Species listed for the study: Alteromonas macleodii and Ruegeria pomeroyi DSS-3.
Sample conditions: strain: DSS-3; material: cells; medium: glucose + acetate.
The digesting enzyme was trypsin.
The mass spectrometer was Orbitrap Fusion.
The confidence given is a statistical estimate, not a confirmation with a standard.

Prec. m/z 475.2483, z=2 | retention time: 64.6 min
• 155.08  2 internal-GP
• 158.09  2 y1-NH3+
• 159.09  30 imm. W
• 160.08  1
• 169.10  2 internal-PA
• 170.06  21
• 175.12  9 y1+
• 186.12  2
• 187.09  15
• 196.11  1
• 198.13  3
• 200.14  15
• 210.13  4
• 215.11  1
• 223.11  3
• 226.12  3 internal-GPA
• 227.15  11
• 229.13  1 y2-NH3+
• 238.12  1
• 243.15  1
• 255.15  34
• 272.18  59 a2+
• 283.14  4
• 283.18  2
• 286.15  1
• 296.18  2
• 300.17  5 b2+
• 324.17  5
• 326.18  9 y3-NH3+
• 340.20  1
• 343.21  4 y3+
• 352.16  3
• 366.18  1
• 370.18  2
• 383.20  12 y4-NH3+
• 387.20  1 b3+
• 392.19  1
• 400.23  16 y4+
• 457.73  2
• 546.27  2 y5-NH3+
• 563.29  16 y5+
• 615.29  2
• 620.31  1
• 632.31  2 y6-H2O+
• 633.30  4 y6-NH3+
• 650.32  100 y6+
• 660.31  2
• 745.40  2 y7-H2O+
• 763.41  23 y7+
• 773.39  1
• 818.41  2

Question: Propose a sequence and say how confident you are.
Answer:
  WISYGPAR (99%)